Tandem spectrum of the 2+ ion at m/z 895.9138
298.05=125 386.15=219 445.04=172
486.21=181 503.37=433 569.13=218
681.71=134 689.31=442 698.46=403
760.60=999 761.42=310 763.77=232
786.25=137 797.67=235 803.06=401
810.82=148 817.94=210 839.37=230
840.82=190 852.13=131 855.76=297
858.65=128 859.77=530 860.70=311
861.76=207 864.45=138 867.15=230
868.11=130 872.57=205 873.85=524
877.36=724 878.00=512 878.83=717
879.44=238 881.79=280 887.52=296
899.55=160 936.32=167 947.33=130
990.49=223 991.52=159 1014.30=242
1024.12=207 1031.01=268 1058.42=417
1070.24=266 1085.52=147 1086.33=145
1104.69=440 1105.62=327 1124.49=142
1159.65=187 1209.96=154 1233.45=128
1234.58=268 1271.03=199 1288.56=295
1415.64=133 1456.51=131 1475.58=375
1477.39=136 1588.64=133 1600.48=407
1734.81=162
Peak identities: 503.37 [y4]; 689.31 [y6]; 760.60 [y7]; 990.49 [y9]; 1104.69 [y10]; 1233.45 [y11]; 1475.58 [y13]; 803.06 [y14++]; 445.04 [b3]; 1288.56 [b11]; 486.21 [y4-NH3]; 298.05 [b2-H2O]; 1014.30 [b8-NH3]; 1085.52 [b9-NH3]; 761.42 [y7 isotope]; 991.52 [y9 isotope]; 1105.62 [y10 isotope]
Putative peptide: WEEIENTEASVQEAR (confidence 99%)
PTMs: none; Molecular formula: C75H115N21O30; Theoretical neutral mass: 1789.8119 Da; Error: +0.7 ppm; Explained intensity: 31%; Bond coverage: 9 of 14; From protein: Uncharacterized protein (KP509_34G055000, A0A8T2QK62); Organism: Ceratopteris richardii; Measured neutral mass: 1789.813 Da; Stretches of unproven order: T7-E8, S10-V11, Q12-R15

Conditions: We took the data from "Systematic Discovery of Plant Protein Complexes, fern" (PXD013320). Taxonomy: Ceratopteris richardii. Recorded for this sample: run type: fraction series; material: frond extract; extract: native extract, size exclusion chromatography. Proteolytic enzyme: trypsin. The instrument in this experiment was Orbitrap Fusion. Low-resolution MS/MS; allow 0.5 m/z on fragment masses.